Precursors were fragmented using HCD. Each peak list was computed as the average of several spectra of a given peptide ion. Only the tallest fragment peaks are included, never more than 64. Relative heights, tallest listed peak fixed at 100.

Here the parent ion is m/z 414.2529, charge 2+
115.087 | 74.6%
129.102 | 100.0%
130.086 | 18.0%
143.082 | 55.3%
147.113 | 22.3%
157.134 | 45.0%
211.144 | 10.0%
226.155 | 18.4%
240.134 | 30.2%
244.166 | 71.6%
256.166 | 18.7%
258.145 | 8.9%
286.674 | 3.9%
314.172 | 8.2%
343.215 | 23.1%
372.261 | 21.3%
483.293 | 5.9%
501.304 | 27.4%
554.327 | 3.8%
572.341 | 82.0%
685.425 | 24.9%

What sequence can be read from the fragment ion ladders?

The 2+ precursor ion, m/z 414.2529, has neutral mass 826.491 Da.

y ions in order from the C-terminus, measured from water plus a proton (19.018):
y1 147.113: +128.095 = K
y2 244.166: +97.053 = P
y3 372.261: +128.095 = K
y4 501.304: +129.043 = E
y5 572.341: +71.037 = A
y6 685.425: +113.084 = L/I
From the last y ion to the whole peptide (MH+): 142.07 = possibly A + A

Beginning at a proton (1.007), read the b ions from the N-terminus:
b2 143.082: +142.075 = possibly A + A
b3 256.166: +113.084 = L/I

That gives <gap 142.075>LAEKPK; these steps do not settle the rest. Read L as L or I.

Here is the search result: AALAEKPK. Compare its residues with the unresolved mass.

AA weighs 142.074, for the gap of 142.075.
The whole peptide comes to 826.491 Da, against 826.491 measured.

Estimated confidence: 99%
Peak annotations:
- y1-H2O, 129.10
- y5, 572.34
- a2, 115.09
- y2, 244.17
- b2, 143.08
- int(EK-H2O), 240.13
- y4, 501.30
- y6, 685.43
- y6++, 343.22
- y1, 147.11
- y3, 372.26
- b3, 256.17
- y2-H2O, 226.16
- y1-NH3, 130.09
- int(EK), 258.15
- int(LAE), 314.17
- y4-H2O, 483.29
- y5++, 286.67
- y5-H2O, 554.33